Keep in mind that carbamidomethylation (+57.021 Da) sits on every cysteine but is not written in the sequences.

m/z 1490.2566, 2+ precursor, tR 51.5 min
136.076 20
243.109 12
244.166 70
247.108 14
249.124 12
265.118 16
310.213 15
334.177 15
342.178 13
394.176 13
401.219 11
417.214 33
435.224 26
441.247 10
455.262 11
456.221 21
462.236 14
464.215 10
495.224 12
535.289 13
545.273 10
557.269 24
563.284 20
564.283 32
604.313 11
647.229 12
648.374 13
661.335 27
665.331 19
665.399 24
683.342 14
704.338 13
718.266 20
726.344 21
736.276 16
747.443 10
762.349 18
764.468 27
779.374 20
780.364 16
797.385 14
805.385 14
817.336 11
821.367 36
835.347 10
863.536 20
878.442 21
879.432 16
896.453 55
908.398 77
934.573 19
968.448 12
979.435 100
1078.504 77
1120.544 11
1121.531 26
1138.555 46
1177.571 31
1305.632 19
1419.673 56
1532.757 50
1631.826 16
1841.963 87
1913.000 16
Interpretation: AVYTFTNVGNAPLVINQVVASCGCTVPK
P(correct): 99%
Mods: only the fixed ones
Calculated mass: 2978.4994 Da
Error: -0.3 ppm
Matched intensity: 77%
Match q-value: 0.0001
Neutral mass: 2978.499 Da
Residues the ladder does not order: A1-Y3, F5-T6, G9-N10, P12-L13, C24-V26, P27-K28
Assignments: {"imm(Y)": 136.076, "internal-NQ": 243.109, "y_2": 244.166, "internal-YT-H2O": 247.108, "internal-TF": 249.124, "internal-YT": 265.118, "internal-PLV": 310.213, "b_3": 334.177, "internal-NQV": 342.178, "b_4-H2O": 417.214, "b_4": 435.224, "internal-NQVV": 441.247, "internal-VINQ": 455.262, "internal-FTNV": 462.236, "internal-TFTN": 464.215, "b_5-H2O": 564.283, "y_5": 604.313, "y_6": 661.335, "b_6-H2O": 665.331, "internal-PLVINQ": 665.399, "b_6": 683.342, "b_7-H2O": 779.374, "b_7-NH3": 780.364, "b_7": 797.385, "y_7": 821.367, "b_8-H2O": 878.442, "b_8-NH3": 879.432, "b_8": 896.453, "y_8": 908.398, "y_9": 979.435, "y_10": 1078.504, "b_11-H2O": 1120.544, "b_11-NH3": 1121.531, "b_11": 1138.555, "y_11": 1177.571, "y_12": 1305.632, "y_13": 1419.673, "y_14": 1532.757, "y_15": 1631.826, "y_17": 1841.963, "y_18": 1913.000}

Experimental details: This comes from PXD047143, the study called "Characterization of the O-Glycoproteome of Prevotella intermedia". The material is from Prevotella intermedia ATCC 25611 = DSM 20706. Experimental condition: strain: ATCC 25611. Proteolytic enzyme: trypsin. Instrument | Orbitrap Fusion Lumos.